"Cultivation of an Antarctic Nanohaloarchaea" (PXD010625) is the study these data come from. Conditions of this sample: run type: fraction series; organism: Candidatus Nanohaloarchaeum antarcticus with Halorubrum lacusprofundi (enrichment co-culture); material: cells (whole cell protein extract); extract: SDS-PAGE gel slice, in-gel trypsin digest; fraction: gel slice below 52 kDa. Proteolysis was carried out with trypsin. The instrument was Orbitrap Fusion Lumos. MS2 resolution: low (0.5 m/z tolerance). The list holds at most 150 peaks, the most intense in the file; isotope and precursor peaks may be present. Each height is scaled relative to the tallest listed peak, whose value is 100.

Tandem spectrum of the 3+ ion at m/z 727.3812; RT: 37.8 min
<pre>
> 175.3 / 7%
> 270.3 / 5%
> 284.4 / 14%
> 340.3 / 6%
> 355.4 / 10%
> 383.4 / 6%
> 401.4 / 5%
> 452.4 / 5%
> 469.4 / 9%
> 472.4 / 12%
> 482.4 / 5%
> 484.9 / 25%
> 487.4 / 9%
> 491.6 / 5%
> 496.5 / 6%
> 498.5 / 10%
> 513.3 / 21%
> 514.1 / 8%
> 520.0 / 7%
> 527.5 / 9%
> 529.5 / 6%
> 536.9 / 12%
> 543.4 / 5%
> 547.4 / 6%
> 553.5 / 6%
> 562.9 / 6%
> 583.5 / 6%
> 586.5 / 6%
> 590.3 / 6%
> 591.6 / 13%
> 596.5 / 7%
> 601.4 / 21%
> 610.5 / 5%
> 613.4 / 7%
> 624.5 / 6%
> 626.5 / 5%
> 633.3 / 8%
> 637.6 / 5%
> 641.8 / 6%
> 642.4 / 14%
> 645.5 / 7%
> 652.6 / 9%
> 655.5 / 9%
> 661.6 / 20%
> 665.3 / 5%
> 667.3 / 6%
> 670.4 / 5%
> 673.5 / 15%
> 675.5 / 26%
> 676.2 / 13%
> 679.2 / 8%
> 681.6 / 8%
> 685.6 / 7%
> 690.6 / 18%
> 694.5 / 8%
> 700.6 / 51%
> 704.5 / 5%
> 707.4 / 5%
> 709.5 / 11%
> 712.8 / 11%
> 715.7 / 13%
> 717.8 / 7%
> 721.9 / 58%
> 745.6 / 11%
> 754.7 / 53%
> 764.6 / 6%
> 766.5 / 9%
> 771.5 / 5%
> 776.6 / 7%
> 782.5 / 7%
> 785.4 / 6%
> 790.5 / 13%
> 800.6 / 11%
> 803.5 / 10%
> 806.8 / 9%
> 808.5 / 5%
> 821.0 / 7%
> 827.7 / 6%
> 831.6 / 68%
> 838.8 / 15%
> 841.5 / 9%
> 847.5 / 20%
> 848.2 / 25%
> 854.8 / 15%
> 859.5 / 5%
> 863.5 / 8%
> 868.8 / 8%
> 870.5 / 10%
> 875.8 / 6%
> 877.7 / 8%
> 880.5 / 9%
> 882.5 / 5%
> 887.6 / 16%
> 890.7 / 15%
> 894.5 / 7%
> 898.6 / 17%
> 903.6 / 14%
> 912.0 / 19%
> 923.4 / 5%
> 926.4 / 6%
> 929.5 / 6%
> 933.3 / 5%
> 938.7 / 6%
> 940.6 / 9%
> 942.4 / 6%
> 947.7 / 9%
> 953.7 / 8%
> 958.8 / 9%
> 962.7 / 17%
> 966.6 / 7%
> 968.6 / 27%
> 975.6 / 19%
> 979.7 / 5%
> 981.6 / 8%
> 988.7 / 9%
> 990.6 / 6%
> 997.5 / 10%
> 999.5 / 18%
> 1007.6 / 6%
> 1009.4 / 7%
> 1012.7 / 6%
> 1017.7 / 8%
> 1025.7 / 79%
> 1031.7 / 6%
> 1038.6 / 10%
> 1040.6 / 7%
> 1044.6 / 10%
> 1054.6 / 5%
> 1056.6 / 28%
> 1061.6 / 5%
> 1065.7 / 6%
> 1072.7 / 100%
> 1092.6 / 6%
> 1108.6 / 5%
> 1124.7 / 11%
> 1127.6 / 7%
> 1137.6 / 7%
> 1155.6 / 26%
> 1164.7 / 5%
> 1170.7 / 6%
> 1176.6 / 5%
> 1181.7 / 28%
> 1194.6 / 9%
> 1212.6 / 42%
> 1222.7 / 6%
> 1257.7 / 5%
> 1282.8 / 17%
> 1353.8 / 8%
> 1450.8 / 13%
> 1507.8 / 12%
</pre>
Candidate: KGATEWGPATGVGHMVEAILR
Confidence: firm, 99%
Mods: none; Elemental formula: C96H154N28O28S; Precursor error: +0.4 ppm; Bond coverage: 17 of 20; Order not shown by the fragments: K1-A3
Ion assignments: 175.3 = y1 | 401.4 = y3 | 472.4 = y4 | 601.4 = y5 | 700.6 = y6 | 831.6 = y7 | 968.6 = y8 | 1025.7 = y9 | 513.3 = y9++ | 1124.7 = y10 | 562.9 = y10++ | 1181.7 = y11 | 591.6 = y11++ | 1282.8 = y12 | 1353.8 = y13 | 1450.8 = y14 | 1507.8 = y15 | 754.7 = y15++ | 847.5 = y16++ | 912.0 = y17++ | 962.7 = y18++ | 487.4 = b5 | 673.5 = b6 | 898.6 = b9 | 999.5 = b10 | 1056.6 = b11 | 1155.6 = b12 | 1212.6 = b13 | 675.5 = b14++ | 790.5 = b16++ | 890.7 = b18++ | 383.4 = y3-H2O | 1007.6 = y9-H2O | 745.6 = y15-H2O++ | 469.4 = b5-H2O | 655.5 = b6-H2O | 880.5 = b9-H2O | 981.6 = b10-H2O | 1038.6 = b11-H2O | 1137.6 = b12-H2O | 1194.6 = b13-H2O | 870.5 = a9